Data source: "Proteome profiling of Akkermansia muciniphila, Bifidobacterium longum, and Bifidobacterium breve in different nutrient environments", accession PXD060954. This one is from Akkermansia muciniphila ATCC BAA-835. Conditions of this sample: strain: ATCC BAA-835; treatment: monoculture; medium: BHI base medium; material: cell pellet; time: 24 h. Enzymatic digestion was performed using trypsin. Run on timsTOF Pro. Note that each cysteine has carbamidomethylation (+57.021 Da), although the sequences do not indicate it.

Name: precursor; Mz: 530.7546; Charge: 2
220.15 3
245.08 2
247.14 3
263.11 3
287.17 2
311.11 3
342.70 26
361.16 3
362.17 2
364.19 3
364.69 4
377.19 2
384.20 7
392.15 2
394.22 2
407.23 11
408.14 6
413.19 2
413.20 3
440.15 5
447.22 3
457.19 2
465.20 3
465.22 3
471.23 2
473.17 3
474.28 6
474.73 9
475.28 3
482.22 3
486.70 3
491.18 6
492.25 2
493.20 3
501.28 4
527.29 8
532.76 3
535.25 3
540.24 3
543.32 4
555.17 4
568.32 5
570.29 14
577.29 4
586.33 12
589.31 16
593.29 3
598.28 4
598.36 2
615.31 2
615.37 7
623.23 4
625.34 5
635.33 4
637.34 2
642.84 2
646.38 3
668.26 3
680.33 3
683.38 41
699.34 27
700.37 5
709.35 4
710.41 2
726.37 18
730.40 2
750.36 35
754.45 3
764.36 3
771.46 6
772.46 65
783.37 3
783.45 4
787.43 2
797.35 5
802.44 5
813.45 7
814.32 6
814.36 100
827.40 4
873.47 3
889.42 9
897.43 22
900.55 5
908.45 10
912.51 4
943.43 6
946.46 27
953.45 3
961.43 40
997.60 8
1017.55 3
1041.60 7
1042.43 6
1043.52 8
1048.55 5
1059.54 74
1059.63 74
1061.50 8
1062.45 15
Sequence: VFDEYM[+15.9949]LK
Estimated probability: 0.99
Formula: C49H73N9O15S
Calculated mass: 1059.4947 Da
Explained intensity: 29%
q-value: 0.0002
Protein's organism: Akkermansia muciniphila
What each peak is: b2 247.14 | b3 362.17 | y3 407.23 | internal-DEY 408.14 | internal-EYM[+15.9949] 440.15 | internal-DEYM[+15.9949] 555.17 | y4 570.29 | y5-CH4SO 635.33 | y5 699.34 | y6-CH4SO 750.36 | y6 814.36 | y7-CH4SO 897.43 | y7-H2O 943.43 | y7 961.43